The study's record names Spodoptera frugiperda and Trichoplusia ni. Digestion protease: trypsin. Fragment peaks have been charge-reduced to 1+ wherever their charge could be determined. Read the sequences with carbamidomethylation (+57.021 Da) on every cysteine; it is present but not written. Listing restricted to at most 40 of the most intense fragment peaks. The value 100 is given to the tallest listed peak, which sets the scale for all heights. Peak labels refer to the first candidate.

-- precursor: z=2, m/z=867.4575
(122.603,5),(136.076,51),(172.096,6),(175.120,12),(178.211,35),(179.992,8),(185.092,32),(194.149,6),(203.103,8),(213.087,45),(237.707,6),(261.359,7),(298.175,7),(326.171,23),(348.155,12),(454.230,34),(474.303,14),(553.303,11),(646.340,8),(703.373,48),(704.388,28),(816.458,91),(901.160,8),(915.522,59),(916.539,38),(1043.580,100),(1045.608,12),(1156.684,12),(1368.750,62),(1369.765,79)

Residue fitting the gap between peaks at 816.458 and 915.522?
The peaks are 99.064 apart, matching valine (V) with residue mass 99.068.

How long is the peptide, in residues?
16 residues.

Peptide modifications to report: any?
Yes, it bears deamidation on N12.

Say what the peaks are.
175.120: y1 +R; 474.303: y4 +VVT; 703.373: y7 +GGN(+0.98); 816.458: y8 +I; 915.522: y9 +V; 1043.580: y10 +Q; 1156.684: y11 +I; 1368.750: y13 +PD; 203.103: b2 +TT; 185.092: b2-18; 348.155: b3-18; 213.087: int PD; 326.171: int PDI; 454.230: int PDIQ; 553.303: int PDIQV; 136.076: immonium Y; 1369.765: y13 isotope

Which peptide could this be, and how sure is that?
{"TTYPDIQVIGGN(+0.98)VVTR": "98%"}

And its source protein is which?
Inosine-5'-monophosphate dehydrogenase (LOC113508532, A0A7E5X472, Trichoplusia ni), residues 286 to 301.

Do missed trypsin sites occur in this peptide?
No, none.